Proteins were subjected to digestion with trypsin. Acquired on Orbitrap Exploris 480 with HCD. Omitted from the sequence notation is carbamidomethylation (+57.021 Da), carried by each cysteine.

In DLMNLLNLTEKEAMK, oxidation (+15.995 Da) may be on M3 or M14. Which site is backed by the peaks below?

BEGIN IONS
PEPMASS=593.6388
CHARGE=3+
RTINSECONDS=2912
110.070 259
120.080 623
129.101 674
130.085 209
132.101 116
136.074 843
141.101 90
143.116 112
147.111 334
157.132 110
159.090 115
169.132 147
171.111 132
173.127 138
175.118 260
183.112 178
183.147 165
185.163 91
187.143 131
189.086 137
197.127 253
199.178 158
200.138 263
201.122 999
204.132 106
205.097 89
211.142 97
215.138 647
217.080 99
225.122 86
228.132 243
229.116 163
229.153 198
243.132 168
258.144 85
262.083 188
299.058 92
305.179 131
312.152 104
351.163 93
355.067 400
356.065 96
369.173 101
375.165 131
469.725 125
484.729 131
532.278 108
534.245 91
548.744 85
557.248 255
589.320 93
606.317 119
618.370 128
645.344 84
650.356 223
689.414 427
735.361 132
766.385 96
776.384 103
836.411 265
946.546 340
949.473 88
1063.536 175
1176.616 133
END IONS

Compatible with y7 at 836.411, y9 at 1063.536 and y10 at 1176.616: M3. Not compatible: M14. The modification is placed on M3, which gives DLM(+15.99)NLLNLTEKEAMK.

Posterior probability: 0.99
Peak labels:
- 147.111: y1
- 606.317: y5
- 735.361: y6
- 836.411: y7
- 1063.536: y9
- 1176.616: y10
- 229.116: b2
- 129.101: y1-H2O
- 130.085: y1-NH3
- 312.152: b3-CH4SO
- 201.122: a2
- 375.165: int(LM(+15.99)N)